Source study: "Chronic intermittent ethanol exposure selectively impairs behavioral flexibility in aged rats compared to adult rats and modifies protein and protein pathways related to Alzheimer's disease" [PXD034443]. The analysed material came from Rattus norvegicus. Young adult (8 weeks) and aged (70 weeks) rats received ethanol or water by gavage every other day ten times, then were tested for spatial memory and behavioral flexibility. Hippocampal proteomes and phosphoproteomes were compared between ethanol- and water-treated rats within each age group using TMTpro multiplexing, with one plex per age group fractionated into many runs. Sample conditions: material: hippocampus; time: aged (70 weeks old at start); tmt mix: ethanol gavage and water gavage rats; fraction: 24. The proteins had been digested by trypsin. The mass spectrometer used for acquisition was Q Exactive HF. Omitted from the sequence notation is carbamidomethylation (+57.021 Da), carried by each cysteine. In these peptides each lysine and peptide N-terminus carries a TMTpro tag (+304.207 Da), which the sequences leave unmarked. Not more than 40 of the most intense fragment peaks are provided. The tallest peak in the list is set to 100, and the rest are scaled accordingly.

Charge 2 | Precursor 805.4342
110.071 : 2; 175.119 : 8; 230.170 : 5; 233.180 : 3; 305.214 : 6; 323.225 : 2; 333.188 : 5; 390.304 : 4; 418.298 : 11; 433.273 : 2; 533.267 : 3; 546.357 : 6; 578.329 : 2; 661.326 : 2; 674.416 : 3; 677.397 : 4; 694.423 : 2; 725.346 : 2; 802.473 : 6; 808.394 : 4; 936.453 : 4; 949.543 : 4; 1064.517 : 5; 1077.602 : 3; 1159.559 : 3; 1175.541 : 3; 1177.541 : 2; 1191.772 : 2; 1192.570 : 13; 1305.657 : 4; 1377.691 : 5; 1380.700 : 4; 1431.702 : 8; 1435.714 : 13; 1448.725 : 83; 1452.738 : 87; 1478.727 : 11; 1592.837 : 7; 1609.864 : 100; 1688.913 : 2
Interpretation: LQQQFQAESAR (prob. 99%)
Molecular formula: C63[13C]7H113N19[15N]2O22
Calculated monoisotopic mass: 1608.8545 Da
Precursor error: -0.4 ppm
Explained intensity: 42%
Cleavages seen: 8 of 10
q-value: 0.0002
Protein match: RCG42525 (Mtus2, A6K190)
Fragment annotation: y1 = 175.12; intact tag = 305.21; y3 = 333.19; a1 = 390.30; b1 = 418.30; y5 = 533.27; b2 = 546.36; y6 = 661.33; b3 = 674.42; b4 = 802.47; y7 = 808.39; y8 = 936.45; b5 = 949.54; y9 = 1064.52; b6 = 1077.60; y10-NH3 = 1175.54; y10 = 1192.57; parent = 1609.86